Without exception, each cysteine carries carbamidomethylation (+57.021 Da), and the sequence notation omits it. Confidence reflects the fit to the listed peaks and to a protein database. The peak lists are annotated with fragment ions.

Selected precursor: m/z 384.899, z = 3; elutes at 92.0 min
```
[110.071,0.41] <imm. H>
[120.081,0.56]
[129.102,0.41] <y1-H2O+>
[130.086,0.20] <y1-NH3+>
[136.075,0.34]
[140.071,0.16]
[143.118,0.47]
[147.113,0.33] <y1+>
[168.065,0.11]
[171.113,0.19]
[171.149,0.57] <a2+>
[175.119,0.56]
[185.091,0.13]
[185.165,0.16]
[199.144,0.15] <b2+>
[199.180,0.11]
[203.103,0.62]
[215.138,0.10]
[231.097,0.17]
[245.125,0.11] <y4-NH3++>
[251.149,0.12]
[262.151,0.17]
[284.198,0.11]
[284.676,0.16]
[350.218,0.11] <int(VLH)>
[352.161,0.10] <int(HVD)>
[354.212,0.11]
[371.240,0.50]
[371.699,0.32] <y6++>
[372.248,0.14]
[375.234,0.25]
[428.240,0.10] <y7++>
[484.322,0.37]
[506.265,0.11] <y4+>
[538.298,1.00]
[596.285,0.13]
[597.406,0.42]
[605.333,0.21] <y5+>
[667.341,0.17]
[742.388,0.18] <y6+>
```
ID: VVVLHVDMLK
Estimated confidence: high
Modified residues: none
Formula: C53H93N13O13S
Monoisotopic mass: 1151.6737 Da
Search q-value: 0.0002
Protein: Protein RRP5 homolog (Pdcd11, Q6NS46)
Protein positions: 894-903
Species: Mus musculus
Neutral mass: 1151.675 Da

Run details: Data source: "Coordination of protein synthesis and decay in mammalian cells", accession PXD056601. Taxonomy: Mus musculus. Proteolysis was carried out with trypsin. Measured on Orbitrap Exploris 480 (HCD).